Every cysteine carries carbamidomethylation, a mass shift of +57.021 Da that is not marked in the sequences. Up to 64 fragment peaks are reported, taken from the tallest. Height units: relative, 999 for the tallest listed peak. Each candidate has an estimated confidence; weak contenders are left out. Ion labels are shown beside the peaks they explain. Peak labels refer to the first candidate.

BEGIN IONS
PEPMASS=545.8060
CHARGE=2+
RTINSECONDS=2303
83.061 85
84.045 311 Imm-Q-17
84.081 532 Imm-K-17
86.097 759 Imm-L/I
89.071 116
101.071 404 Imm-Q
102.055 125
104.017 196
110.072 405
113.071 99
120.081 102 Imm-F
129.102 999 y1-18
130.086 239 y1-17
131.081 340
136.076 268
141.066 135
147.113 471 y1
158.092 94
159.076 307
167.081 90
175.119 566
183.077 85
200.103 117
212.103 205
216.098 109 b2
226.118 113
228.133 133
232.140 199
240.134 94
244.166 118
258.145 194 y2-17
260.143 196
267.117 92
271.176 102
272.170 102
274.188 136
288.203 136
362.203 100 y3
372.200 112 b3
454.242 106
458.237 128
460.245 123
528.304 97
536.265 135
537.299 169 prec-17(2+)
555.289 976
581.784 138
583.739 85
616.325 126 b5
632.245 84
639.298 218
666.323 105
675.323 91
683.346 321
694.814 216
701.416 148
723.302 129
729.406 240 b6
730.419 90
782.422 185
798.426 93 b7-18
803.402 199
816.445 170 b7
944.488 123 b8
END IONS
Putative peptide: TNRPFISQK (0.99)
Backbone bonds with an ion: 6 of 8
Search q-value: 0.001
Source protein: Polycomb protein EED (EED, O75530)
Position in protein: 285-293
Protein's organism: Homo sapiens
Residues the ladder does not order: T1-N2, P4-F5

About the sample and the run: Origin (species): Homo sapiens. Sample conditions: material: cells; extract: anti-Flag immunoprecipitation. Protein digestion was performed with trypsin. Peptides were fragmented with HCD and the spectra were recorded on Q Exactive HF.